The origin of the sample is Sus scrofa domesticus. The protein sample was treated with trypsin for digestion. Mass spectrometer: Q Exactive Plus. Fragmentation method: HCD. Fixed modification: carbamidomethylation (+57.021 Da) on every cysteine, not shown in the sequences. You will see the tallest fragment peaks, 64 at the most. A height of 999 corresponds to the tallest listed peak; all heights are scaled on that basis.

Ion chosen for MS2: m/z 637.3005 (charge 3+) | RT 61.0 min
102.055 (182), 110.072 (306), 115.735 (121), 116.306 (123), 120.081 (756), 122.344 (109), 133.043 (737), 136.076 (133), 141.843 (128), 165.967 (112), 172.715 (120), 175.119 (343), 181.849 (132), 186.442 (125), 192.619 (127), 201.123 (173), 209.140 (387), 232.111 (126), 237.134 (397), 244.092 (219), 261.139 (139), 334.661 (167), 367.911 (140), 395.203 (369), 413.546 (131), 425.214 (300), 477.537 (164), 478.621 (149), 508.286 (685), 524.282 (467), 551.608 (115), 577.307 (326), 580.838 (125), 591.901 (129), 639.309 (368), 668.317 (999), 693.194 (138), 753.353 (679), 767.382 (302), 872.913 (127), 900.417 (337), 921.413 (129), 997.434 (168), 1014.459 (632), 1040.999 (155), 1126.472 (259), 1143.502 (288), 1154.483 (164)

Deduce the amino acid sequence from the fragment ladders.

The precursor ion (m/z 637.3005, charge 3+) has a neutral mass of 1908.880 Da.

y series, C-terminal end first, starting from the mass of water plus a proton (19.018):
y1 175.119: +156.101 = R
y3 425.214: +250.095 = a gap (could be S + Y, in either order)
y4 524.282: +99.068 = V
y5 639.309: +115.027 = D
y6 753.353: +114.044 = N
y7 900.417: +147.064 = F
y8 1014.459: +114.042 = N
y9 1143.502: +129.043 = E
MH+ exceeds the last y ion by 766.38, corresponding to a gap, not read here

b series, read from the N-terminus, beginning at a proton (1.007):
b2 237.134: +236.127 = a gap (could be H + V, in either order)
b4 395.203: +158.069 = a gap (could be A + S, or G + T, in either order)
b5 508.286: +113.083 = L/I
b6 668.317: +160.031 = C(+57.02)
b7 767.382: +99.065 = V

What the steps support is [236.127][158.069]LCVENFNDV[250.095]R; they leave the rest open. I and L are not distinguished.

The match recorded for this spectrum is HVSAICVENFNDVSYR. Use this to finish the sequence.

HV accounts for the 236.127 gap (calc. 236.127).
SA accounts for the 158.069 gap (calc. 158.069).
SY accounts for the 250.095 gap (calc. 250.095).
The whole peptide comes to 1908.879 Da, against 1908.880 measured.

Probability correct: 0.99
Interpreted peaks: [(102.06, "imm(E)"), (110.07, "imm(H)"), (120.08, "imm(F)"), (133.04, "imm(C(cam))"), (136.08, "imm(Y)"), (175.12, "y(1)"), (209.14, "a(2)"), (237.13, "b(2)"), (244.09, "int. EN"), (334.66, "b(6)++"), (395.20, "b(4)"), (425.21, "y(3)"), (508.29, "b(5)"), (524.28, "y(4)"), (639.31, "y(5)"), (668.32, "b(6)"), (753.35, "y(6)"), (767.38, "b(7)"), (900.42, "y(7)"), (997.43, "y(8)-NH3"), (1014.46, "y(8)"), (1126.47, "y(9)-NH3"), (1143.50, "y(9)")]